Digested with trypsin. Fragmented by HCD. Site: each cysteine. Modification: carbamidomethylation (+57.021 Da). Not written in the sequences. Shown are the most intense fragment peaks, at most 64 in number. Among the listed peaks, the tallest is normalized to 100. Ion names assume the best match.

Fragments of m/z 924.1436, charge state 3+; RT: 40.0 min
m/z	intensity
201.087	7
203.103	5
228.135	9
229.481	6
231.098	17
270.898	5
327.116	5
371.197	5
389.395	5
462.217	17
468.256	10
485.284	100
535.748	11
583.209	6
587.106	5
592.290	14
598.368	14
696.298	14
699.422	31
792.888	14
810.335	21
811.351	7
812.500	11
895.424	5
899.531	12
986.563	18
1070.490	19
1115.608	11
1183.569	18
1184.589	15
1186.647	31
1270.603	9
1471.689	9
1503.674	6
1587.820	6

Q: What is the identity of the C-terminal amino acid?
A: The residue is arginine (R).

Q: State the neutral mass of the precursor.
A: (m/z − 1.00728) × 3 = 2769.409 Da.

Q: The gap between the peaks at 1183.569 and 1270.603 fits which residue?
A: That is a gap of 87.034, so it matches serine (S) (residue mass 87.032).

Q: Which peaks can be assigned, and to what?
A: 485.28 [y4], 598.37 [y5 +I], 699.42 [y6 +T], 812.50 [y7 +I], 899.53 [y8 +S], 986.56 [y9 +S], 1115.61 [y10 +E], 1186.65 [y11 +A], 1587.82 [y15], 583.21 [b5], 696.30 [b6 +I], 810.34 [b7 +N], 462.22 [b8(2+) +I], 1070.49 [b9 +F], 535.75 [b9(2+)], 1183.57 [b10 +L], 592.29 [b10(2+)], 1270.60 [b11 +S], 1471.69 [b13 +SN], 792.89 [b14(2+) +I], 468.26 [y4-17], 201.09 [int AE], 228.14 [int IN]

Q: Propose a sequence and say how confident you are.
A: HNDTDINIFLSSNIAESSITIPNVR (0.99)

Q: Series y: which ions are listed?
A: y4, y5, y6, y7, y8, y9, y10, y11 and y15.